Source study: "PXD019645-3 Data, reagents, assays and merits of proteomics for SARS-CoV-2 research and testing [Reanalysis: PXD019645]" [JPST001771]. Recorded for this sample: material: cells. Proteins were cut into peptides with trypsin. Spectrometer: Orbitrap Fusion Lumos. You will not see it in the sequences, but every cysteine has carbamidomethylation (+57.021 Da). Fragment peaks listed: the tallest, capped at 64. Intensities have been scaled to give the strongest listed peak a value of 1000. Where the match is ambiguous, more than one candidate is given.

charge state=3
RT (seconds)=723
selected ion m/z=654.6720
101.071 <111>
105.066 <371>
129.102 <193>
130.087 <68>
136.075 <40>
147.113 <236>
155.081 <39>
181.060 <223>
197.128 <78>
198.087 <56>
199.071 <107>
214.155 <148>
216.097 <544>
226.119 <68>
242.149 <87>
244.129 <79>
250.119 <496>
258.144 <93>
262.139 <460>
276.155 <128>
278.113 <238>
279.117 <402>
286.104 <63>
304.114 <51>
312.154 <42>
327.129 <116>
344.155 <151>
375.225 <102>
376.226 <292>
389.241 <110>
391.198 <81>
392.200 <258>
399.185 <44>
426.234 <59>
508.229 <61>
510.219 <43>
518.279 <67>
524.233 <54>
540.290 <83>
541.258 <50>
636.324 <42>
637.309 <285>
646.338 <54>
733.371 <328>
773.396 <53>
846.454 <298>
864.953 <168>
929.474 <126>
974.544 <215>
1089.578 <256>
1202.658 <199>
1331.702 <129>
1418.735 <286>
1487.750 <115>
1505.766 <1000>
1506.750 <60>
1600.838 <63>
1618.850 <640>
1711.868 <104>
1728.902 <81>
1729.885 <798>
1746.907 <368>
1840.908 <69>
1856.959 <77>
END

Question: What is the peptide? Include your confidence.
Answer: SQQLSSELDKLSQELEK
Certainty: high, 99%
Close rivals: none

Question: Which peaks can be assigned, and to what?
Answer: 1505.77 y13+, 1729.89 y15-NH3+, 1618.85 y14+, 216.10 b2+, 1746.91 y15+, 733.37 y6+, 846.45 y7+, 1418.74 y12+, 1089.58 y9+, 147.11 y1+, 974.54 y8+, 1202.66 y10+, 129.10 y1-H2O+, 864.95 y15-H2O++, 344.16 b3+, 214.16 QL-CO internal, 1331.70 y11+, 276.16 y2+, 929.47 y16-NH3++, 327.13 b3-NH3+, 1487.75 y13-H2O+, 101.07 imm(Q), 389.24 y3+, 199.07 b2-NH3+, 258.14 y2-H2O+, 242.15 QL internal, 540.29 y14+++, 1728.90 y15-H2O+, 244.13 DK internal, 1856.96 y16-H2O+, 130.09 y1-NH3+, 518.28 y4+, 1600.84 y14-H2O+, 286.10 SSE-H2O internal, 198.09 b2-H2O+, 646.34 y5+, 304.11 SSE internal